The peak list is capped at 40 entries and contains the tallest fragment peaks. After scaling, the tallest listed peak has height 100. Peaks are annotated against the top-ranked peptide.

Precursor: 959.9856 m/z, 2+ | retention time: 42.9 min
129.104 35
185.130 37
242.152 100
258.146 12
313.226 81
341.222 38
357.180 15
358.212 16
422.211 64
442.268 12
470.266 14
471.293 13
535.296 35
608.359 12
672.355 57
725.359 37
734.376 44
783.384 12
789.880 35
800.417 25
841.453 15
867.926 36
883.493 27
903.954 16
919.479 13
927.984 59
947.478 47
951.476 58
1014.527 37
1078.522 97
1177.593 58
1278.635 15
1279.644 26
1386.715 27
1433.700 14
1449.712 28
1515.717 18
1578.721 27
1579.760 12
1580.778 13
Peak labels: 129.104 (y1-H2O), 185.130 (b2), 242.152 (b3), 258.146 (y2-NH3), 313.226 (a4), 341.222 (b4), 357.180 (internal AGVE), 358.212 (y3-CH4SO), 422.211 (y3), 442.268 (a5), 470.266 (b5), 471.293 (y4-CH4SO), 535.296 (y4), 608.359 (y5-CH4SO), 672.355 (y5), 725.359 (y12 2+), 783.384 (y6-NH3), 789.880 (y13 2+), 800.417 (y6), 841.453 (b9), 867.926 (y15 2+), 927.984 (precursor-CH4SO 2+), 947.478 (y7), 951.476 (precursor-NH3 2+), 1014.527 (y8-CH4SO), 1078.522 (y8), 1177.593 (y9), 1278.635 (y10), 1449.712 (y12)
Best candidate: LAGVEGNTVMFQHLM[+15.9949]QK
Confidence: 99%
Other contenders: n/a
Error: +6.5 ppm

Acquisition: The sample was taken from Homo sapiens. The enzyme used for digestion was trypsin. The data were collected using HCD fragmentation.